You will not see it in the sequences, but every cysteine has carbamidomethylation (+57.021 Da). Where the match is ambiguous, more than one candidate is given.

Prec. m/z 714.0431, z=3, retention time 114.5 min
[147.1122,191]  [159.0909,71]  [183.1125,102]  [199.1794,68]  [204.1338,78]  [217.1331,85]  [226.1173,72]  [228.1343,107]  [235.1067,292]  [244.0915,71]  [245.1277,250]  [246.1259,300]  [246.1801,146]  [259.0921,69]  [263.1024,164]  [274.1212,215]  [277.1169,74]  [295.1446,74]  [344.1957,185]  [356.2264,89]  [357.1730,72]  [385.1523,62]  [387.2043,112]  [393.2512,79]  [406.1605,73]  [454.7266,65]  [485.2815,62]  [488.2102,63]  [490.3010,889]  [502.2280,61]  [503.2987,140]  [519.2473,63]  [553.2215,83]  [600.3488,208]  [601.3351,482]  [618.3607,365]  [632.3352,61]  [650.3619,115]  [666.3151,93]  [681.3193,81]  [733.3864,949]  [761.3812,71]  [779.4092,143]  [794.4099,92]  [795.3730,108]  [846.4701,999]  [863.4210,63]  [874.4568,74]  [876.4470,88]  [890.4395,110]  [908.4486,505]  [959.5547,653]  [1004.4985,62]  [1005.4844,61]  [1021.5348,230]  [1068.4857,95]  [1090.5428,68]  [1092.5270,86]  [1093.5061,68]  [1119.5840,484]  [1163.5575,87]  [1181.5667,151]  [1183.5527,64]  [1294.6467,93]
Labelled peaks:
mz,ion
147.1122,y1
246.1801,y2
393.2512,y3
490.3010,y4
618.3607,y5
733.3864,y6
846.4701,y7
959.5547,y8
1119.5840,y9
228.1343,b2
356.2264,b3
503.2987,b4
650.3619,b5
779.4092,b6
908.4486,b7
454.7266,b7^2+
1021.5348,b8
1181.5667,b9
1294.6467,b10
601.3351,y5-17
485.2815,b4-18
890.4395,b7-18
1004.4985,b8-17
1163.5575,b9-18
217.1331,internal PF-28
226.1173,internal QP
244.0915,internal DQ
245.1277,internal PF
246.1259,internal IC-28
259.0921,internal EE
274.1212,internal IC
277.1169,internal FE
295.1446,internal FF
344.1957,internal PFV
357.1730,internal LDQ
387.2043,internal ICL
406.1605,internal FEE
488.2102,internal DQPF
502.2280,internal CLLD
519.2473,internal FEEI
Peptide call: LNKFFEEICLLDQPFVK, 99%
Mods: only the fixed ones | Elemental formula: C101H154N22O27S | Calculated monoisotopic mass: 2139.1074 Da | Precursor mass error: +0.0 ppm | Intensity explained: 80% | Bonds covered: 15 of 16 | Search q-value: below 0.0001 | From protein: Elongation factor Ts (tsf, A0ABM5LWE4) | Protein positions: 231-247 | Order not shown by the fragments: L1-N2

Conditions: Organism(s): Bacillus atrophaeus ATCC 9372. Proteins were cut into peptides with trypsin. Run on Q Exactive HF.